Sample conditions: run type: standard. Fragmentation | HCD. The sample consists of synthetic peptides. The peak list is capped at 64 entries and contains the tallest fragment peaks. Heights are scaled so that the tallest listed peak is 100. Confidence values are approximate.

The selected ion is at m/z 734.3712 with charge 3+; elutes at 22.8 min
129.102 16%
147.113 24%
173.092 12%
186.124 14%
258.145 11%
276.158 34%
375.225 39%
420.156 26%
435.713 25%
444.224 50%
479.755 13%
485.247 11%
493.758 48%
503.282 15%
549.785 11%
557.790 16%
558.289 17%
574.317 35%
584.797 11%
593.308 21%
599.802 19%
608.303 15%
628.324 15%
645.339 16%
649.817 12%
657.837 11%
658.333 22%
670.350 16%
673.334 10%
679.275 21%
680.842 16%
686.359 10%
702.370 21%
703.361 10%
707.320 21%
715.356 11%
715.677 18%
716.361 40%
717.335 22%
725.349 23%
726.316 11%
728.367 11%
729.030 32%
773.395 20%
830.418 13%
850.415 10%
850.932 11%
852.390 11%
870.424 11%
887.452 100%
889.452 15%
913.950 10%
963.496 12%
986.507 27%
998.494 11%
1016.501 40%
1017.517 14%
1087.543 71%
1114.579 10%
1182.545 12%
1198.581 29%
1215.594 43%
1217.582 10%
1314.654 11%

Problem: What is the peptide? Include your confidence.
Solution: SPKGQFQNVQAEGQQAQVEK
How sure: 0.99

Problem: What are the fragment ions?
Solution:
m/z 129.102: y1-H2O
m/z 147.113: y1
m/z 186.124: int. KG
m/z 258.145: y2-H2O
m/z 276.158: y2
m/z 375.225: y3
m/z 435.713: b8-NH3++
m/z 444.224: b8++
m/z 485.247: b9-NH3++
m/z 493.758: b9++
m/z 503.282: y4
m/z 557.790: b10++
m/z 558.289: b10++ isotope
m/z 574.317: y5
m/z 584.797: b11-NH3++
m/z 593.308: b11++
m/z 608.303: y11++
m/z 645.339: b6
m/z 657.837: b12++
m/z 686.359: int. PKGQFQ
m/z 702.370: y6
m/z 728.367: p-H2O+++
m/z 773.395: b7
m/z 870.424: b8-NH3
m/z 887.452: b8
m/z 913.950: b17++
m/z 963.496: b18++
m/z 986.507: b9
m/z 998.494: y9-H2O
m/z 1016.501: y9
m/z 1087.543: y10
m/z 1114.579: b10
m/z 1198.581: y11-NH3
m/z 1215.594: y11
m/z 1314.654: b12

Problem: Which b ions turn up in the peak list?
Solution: b6, b7, b8, b9, b10, b11, b12, b17 and b18.

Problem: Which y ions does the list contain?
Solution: y1, y2, y3, y4, y5, y6, y9, y10 and y11.

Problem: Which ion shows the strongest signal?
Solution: For m/z 887.452, the assignment is b8: the first 8 residues (SPKGQFQN), charge 1+.